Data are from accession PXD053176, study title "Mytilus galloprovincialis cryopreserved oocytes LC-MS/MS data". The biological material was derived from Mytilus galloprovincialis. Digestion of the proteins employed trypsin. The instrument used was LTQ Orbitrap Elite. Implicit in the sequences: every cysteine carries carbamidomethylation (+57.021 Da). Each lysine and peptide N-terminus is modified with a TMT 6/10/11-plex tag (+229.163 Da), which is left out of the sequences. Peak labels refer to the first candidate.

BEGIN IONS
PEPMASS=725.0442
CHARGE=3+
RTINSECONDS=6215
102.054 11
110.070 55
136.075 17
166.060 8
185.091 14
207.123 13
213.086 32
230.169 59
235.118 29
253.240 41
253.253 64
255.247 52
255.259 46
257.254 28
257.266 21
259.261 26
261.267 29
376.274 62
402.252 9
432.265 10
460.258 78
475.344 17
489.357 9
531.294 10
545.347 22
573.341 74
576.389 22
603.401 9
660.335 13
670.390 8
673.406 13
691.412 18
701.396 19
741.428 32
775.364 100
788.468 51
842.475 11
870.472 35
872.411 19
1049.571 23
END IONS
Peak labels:
376.274: y1
475.344: y2
576.389: y3
691.412: y4
788.468: y5
460.258: b2
573.341: b3
670.390: b4
741.428: b5
870.472: b6
673.406: y4-H2O
432.265: a2
545.347: a3
842.475: a6
102.054: imm. E
230.169: tag ion
Match: TEIPAEPDSTDPDTVK, probability 99%
Modifications: only the fixed ones | Error: -4.4 ppm | Intensity explained: 43% | Backbone bonds with an ion: 10 of 15 | Protein match: FAS-associated factor 2 (MGAL_10B060457, A0A8B6EEG9) | Order not fixed by the main ion series: T1-E2, P7-D11